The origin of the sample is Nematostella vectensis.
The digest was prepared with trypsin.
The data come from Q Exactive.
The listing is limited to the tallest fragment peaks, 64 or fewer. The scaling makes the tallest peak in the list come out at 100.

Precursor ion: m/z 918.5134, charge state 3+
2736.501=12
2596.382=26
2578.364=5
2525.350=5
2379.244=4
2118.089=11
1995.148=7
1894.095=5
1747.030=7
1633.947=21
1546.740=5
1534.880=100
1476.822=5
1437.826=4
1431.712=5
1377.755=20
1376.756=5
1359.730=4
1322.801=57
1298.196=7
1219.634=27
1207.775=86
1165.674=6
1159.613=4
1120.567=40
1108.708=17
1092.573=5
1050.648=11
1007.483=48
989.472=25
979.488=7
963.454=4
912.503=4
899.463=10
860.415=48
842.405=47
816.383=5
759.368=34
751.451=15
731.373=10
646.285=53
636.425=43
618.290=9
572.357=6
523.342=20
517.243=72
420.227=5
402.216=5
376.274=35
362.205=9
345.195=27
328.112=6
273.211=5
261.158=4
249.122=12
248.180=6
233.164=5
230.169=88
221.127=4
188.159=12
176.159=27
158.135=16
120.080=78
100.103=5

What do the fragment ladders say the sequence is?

Precursor neutral mass is 2752.518 Da (m/z 918.5134, charge state 3+).

With water plus a proton (19.018) as the starting point, the y ladder from the C-terminus reads:
y1 376.274: +357.256 = K(+229.16)
y2 523.342: +147.068 = F
y3 636.425: +113.083 = L/I
y4 751.451: +115.026 = D
y5 1108.708: +357.257 = K(+229.16)
y6 1207.775: +99.067 = V
y7 1322.801: +115.026 = D
y8 1437.826: +115.025 = D
y9 1534.880: +97.054 = P
y10 1633.947: +99.067 = V
y11 1747.030: +113.083 = L/I
y12 1894.095: +147.065 = F
y13 1995.148: +101.053 = T
Difference between MH+ and the last y ion: 758.38 = an unread stretch

Beginning at a proton (1.007), read the b ions from the N-terminus:
b1 345.195: +344.188 = D with the terminal +229.16
b2 402.216: +57.021 = G
b3 517.243: +115.027 = D
b4 646.285: +129.042 = E
b5 759.368: +113.083 = L/I
b6 860.415: +101.047 = T
b7 1007.483: +147.068 = F
b8 1120.567: +113.084 = L/I
b9 1219.634: +99.067 = V
b11 1431.712: +212.078 = a gap (could be D + P, in either order)
b12 1546.740: +115.028 = D
b? 2118.089: +571.349 = an unread stretch
Remaining mass between the last b ion and MH+ - H2O: 617.43 = an unread stretch

Answer: the peptide is [TMT6plex]-DGDEITFIVPDDVK[TMT6plex]DLFK[TMT6plex], with calculated mass 2752.514 Da. The mass differences alone cannot distinguish L from I.

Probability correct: 0.99
Annotation:
- y(1), 376.274
- y(2), 523.342
- y(3), 636.425
- y(4), 751.451
- y(5), 1108.708
- y(6), 1207.775
- y(7), 1322.801
- y(8), 1437.826
- y(9), 1534.880
- y(10), 1633.947
- y(11), 1747.030
- y(12), 1894.095
- y(13), 1995.148
- b(1), 345.195
- b(2), 402.216
- b(3), 517.243
- b(4), 646.285
- b(5), 759.368
- b(6), 860.415
- b(7), 1007.483
- b(8), 1120.567
- b(9), 1219.634
- b(11), 1431.712
- b(12), 1546.740
- b(15), 2118.089
- b(6)-H2O, 842.405
- b(7)-H2O, 989.472
- a(4), 618.290
- a(5), 731.373
- a(7), 979.488
- a(8), 1092.573
- parent-H2O³⁺, 912.503
- int. TF-CO, 221.127
- int. FI-CO, 233.164
- int. TF, 249.122
- int. FI, 261.158
- int. PDD, 328.112
- int. ITF, 362.205
- int. DVK[TMT6plex], 572.357
- int. PDDVK[TMT6plex]D, 899.463
- F immonium, 120.080
- whole tag, 230.169